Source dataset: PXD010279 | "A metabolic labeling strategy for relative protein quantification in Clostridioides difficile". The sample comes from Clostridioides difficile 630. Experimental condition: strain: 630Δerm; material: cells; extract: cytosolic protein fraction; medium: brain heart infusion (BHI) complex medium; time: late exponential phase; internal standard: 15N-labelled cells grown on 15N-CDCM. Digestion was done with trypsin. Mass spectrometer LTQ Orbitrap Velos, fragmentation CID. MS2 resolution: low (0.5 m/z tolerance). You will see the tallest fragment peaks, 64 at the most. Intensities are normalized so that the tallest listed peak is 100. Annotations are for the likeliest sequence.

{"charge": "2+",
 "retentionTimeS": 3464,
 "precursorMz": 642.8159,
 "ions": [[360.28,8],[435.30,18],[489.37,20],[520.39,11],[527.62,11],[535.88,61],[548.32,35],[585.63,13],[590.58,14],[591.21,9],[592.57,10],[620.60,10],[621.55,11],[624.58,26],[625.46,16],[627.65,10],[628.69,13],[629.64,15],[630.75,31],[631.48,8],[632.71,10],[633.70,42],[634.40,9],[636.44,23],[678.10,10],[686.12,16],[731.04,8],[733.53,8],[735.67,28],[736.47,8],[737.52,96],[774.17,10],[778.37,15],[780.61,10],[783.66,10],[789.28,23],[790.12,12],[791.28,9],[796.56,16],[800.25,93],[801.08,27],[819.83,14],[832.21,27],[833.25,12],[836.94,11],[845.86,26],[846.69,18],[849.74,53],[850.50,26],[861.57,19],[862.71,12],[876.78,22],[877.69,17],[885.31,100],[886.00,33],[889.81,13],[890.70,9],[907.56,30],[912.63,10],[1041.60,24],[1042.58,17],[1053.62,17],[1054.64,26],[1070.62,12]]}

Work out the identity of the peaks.
360.28 [y(3) or b(3)-H2O] | 435.30 [b(4)] | 489.37 [y(4)] | 535.88 [y(9)²⁺] | 548.32 [b(5)] | 585.63 [y(10)²⁺] | 631.48 [b(6)-H2O] | 633.70 [p-H2O²⁺] | 636.44 [y(5)] | 737.52 [y(6)] | 796.56 [b(7)] | 850.50 [y(7)] | 907.56 [y(8)] | 1053.62 [b(9)] | 1070.62 [y(9)]

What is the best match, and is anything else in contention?
DVYGITFEQGR - 99%